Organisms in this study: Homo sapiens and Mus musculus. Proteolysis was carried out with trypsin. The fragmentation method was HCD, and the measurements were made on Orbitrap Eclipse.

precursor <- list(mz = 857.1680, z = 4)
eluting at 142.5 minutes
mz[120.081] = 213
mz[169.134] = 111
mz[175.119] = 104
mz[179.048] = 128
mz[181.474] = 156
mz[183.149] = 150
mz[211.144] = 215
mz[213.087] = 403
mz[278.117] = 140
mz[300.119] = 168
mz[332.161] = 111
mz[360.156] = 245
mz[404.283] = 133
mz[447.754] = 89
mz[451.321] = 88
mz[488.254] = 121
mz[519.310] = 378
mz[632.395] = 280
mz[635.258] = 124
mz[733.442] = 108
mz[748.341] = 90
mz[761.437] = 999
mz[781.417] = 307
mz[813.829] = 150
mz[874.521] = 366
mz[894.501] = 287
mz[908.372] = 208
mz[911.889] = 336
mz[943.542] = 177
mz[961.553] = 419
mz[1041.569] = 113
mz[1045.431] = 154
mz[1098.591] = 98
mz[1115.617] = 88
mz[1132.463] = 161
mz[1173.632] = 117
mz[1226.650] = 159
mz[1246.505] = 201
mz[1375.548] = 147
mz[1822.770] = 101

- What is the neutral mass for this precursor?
  That works out to 3424.643 Da: (m/z − 1.00728) × 4.

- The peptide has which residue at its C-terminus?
  Arginine, R.

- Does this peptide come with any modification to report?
  Yes. To be listed: a TMTpro tag on the N-terminus, carbamidomethylation on C22 and carbamidomethylation on C24.

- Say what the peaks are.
  175.119 = y1 | 635.258 = y5 | 748.341 = y6 | 908.372 = y7 | 1045.431 = y8 | 1132.463 = y9 | 1246.505 = y10 | 1375.548 = y11 | 813.829 = y14²⁺ | 1822.770 = y16 | 911.889 = y16²⁺ | 404.283 = b1 | 519.310 = b2 | 632.395 = b3 | 761.437 = b4 | 874.521 = b5 | 961.553 = b6 | 1173.632 = b8 | 943.542 = b6-H2O | 733.442 = a4 | 213.087 = int. PD | 300.119 = int. SPD | 360.156 = int. PDF | 120.081 = imm(F)

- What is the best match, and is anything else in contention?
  {"[+304.2071]-VDLEISPDFLAVPVGGHENSHC[+57.0215]IC[+57.0215]GNER": "confident, 99%"}

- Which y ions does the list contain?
  y1, y5, y6, y7, y8, y9, y10, y11, y14 and y16.

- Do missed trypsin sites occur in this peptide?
  No, none.